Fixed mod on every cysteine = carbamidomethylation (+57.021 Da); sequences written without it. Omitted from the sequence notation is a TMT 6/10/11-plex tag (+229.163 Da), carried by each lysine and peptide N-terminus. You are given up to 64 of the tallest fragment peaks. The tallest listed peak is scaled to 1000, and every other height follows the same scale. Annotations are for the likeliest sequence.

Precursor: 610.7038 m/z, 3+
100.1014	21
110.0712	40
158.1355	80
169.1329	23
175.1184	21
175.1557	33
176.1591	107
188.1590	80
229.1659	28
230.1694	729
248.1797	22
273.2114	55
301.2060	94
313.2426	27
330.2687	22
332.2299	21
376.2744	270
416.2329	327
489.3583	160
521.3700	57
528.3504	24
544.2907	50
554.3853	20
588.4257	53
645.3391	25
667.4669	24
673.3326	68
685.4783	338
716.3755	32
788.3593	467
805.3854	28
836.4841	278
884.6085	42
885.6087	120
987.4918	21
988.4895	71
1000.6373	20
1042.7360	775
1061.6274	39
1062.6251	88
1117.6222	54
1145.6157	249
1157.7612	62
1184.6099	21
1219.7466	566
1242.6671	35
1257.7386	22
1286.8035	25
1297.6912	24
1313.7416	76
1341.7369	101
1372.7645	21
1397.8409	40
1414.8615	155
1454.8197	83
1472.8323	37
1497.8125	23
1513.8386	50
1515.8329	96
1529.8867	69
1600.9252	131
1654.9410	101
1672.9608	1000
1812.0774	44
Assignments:
230.1694	intact tag
273.2114	a1+
301.2060	b1+
376.2744	y1+
416.2329	b2+
489.3583	y2+
544.2907	b3+
554.3853	int KPV
588.4257	y3+
645.3391	a4+
667.4669	y4-H2O+
673.3326	b4+
685.4783	y4+
788.3593	b5+
1042.7360	y5+
1117.6222	a6+
1145.6157	b6+
1157.7612	y6+
1242.6671	b7+
1286.8035	y7+
1313.7416	a8+
1341.7369	b8+
1397.8409	y8-NH3+
1414.8615	y8+
1454.8197	b9+
1529.8867	y9+
Possible sequences: {"ADQEDKPVLK": "near certain"}
Molecular formula: C73[13C]12H143N16[15N]3O24
Theoretical neutral mass: 1829.0867 Da
Intensity explained: 56%
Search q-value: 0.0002
Protein's organism: Nematostella vectensis
Neutral mass: 1829.090 Da
Order not fixed by the main ion series: none

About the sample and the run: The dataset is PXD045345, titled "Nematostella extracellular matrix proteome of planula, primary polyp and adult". The sample is from Nematostella vectensis. The sample: material: decellularized mesoglea (extracellular matrix). The protein sample was treated with trypsin for digestion. Measured on Q Exactive.